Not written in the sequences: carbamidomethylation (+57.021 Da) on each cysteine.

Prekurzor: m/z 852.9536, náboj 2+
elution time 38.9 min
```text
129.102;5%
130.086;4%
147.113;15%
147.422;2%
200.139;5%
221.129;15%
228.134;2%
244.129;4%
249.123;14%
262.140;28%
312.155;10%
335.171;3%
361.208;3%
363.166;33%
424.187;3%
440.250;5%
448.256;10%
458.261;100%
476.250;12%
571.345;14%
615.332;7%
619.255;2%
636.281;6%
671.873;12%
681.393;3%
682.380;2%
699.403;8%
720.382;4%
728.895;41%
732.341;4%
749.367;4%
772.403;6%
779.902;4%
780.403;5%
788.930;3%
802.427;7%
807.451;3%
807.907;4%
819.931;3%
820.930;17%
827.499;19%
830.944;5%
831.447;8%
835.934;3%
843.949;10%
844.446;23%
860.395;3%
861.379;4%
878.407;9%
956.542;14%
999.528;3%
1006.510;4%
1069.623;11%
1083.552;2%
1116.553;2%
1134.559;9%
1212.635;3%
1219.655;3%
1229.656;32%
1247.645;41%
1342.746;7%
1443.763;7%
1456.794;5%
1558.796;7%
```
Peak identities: 129.10 y1-H2O | 130.09 y1-NH3 | 147.11 y1 | 200.14 internal NI-CO | 221.13 a2 | 228.13 internal NI | 244.13 y2-H2O | 249.12 b2 | 262.14 y2 | 312.16 internal PVD | 335.17 a3 | 361.21 y3 | 363.17 b3 | 440.25 y4-H2O | 448.26 a4 | 458.26 y4 | 476.25 b4 | 571.35 y5 | 615.33 y10(2+) | 619.26 b5-NH3 | 636.28 b5 | 671.87 y11(2+) | 681.39 y6-H2O | 682.38 y6-NH3 | 699.40 y6 | 720.38 y12-NH3(2+) | 728.90 y12(2+) | 732.34 b6-NH3 | 749.37 b6 | 779.90 b13(2+) | 780.40 b13(2+)+i | 802.43 y13(2+) | 827.50 y7 | 843.95 parent-H2O(2+) | 844.45 parent-NH3(2+) | 860.40 b7-H2O | 861.38 b7-NH3 | 878.41 b7 | 956.54 y8 | 1006.51 b8 | 1069.62 y9 | 1116.55 b9-H2O | 1134.56 b9 | 1212.64 y10-NH3 | 1219.66 a10 | 1229.66 y10 | 1247.65 b10 | 1342.75 y11 | 1443.76 b12 | 1456.79 y12 | 1558.80 b13
Proposed peptide: TFNICLEKQLPVDK
Confidence: near certain
Other candidates: nothing close
Modifications: only the fixed ones | Molecular formula: C76H125N19O23S | Bond coverage: 13 of 13 | Measured neutral mass: 1703.893 Da

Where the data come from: Sample details: run type: standard. Fragmentation | HCD. Sample: chemically synthesised peptides.